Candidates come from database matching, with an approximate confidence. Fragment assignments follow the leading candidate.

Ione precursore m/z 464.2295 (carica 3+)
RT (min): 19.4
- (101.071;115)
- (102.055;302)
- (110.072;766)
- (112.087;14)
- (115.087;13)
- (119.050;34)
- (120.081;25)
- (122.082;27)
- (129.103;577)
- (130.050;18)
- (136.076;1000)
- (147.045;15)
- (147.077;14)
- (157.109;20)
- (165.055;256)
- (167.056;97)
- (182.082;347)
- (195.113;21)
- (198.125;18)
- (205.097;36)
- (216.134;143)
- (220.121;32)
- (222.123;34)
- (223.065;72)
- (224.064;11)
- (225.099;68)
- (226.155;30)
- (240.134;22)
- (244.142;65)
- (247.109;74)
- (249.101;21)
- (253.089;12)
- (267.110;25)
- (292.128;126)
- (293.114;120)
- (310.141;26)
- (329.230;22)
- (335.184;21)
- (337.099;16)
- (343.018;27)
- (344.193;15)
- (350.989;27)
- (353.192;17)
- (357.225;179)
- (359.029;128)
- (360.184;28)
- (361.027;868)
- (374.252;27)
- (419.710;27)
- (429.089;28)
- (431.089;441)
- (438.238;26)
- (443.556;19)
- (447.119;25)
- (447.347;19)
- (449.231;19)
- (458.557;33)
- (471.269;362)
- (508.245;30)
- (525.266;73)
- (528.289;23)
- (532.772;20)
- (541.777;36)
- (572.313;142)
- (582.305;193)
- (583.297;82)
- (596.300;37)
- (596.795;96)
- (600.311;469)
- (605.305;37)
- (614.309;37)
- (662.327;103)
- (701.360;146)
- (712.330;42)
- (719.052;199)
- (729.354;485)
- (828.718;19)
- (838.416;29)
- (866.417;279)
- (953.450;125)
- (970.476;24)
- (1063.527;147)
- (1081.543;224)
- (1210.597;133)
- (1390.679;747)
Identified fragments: 182.08 [y1], 310.14 [y2], 438.24 [y3], 525.27 [y4], 662.33 [y5], 244.14 [b2], 357.23 [b3], 471.27 [b4], 600.31 [b5], 729.35 [b6], 866.42 [b7], 953.45 [b8], 1081.54 [b9], 605.31 [b10++], 292.13 [y2-H2O], 293.11 [y2-NH3], 508.25 [y4-NH3], 582.31 [b5-H2O], 712.33 [b6-NH3], 1063.53 [b9-H2O], 596.30 [b10-H2O++], 596.80 [b10-NH3++], 329.23 [a3], 701.36 [a6], 838.42 [a7], 458.56 [p-NH3+++], 1390.68 [p], 198.13 [internal SK-H2O], 216.13 [internal SK], 225.10 [internal HS], 249.10 [internal EH-H2O], 267.11 [internal EH], 335.18 [internal HSK-H2O], 344.19 [internal SKQ], 353.19 [internal HSK], 101.07 [Imm-Q], 102.06 [Imm-E], 110.07 [Imm-H], 112.09 [Imm-R-NH3], 136.08 [Imm-Y]
Best candidate: RSLNEEHSKQY
Estimated confidence: 99%
Modifications: none | Elemental formula: C58H91N19O21 | Monoisotopic mass: 1389.6637 Da | Mass error: +2.1 ppm | Intensity explained: 65% | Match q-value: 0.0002 | From protein: Vitamin D3 receptor (VDR, P11473) | Order taken from the database: R1-S2

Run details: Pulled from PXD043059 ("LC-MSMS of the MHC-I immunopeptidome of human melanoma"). Sample: Homo sapiens. Sample conditions: extract: MHC class I immunoprecipitated peptides. Peptides analyzed as is, no protease digest. Instrument for these spectra: orbitrap.